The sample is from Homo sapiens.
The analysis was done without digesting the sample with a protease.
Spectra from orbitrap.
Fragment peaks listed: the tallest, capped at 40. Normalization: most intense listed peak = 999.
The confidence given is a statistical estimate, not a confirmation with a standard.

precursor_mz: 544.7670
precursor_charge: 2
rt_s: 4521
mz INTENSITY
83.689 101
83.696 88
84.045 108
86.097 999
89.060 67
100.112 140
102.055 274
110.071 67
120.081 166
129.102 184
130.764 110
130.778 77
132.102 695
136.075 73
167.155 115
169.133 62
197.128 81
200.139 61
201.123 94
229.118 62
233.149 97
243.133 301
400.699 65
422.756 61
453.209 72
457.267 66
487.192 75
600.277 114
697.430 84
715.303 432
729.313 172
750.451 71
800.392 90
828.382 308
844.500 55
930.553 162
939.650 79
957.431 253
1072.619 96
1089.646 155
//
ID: VESHFDLEL
ID confidence: very high
Elemental formula: C49H73N11O17
Share of listed intensity explained: 64%
Bonds covered: 6 of 8
Source protein: Pre-mRNA-processing-splicing factor 8 (PRPF8, Q6P2Q9)
Position in protein: 677-685
Precursor neutral mass: 1087.519 Da
Order not fixed by the main ion series: V1-E2, S3-H4
Assigned peaks:
* 86.097 = imm L/I
* 132.102 = y1
* 715.303 = b6
* 828.382 = b7
* 243.133 = y2-H2O
* 102.055 = imm E
* 957.431 = b8
* 120.081 = imm F
* 600.277 = b5
* 84.045 = imm E-H2O
* 201.123 = a2
* 800.392 = a7
* 487.192 = internal SHFD
* 453.209 = b4
* 110.071 = imm H
* 229.118 = b2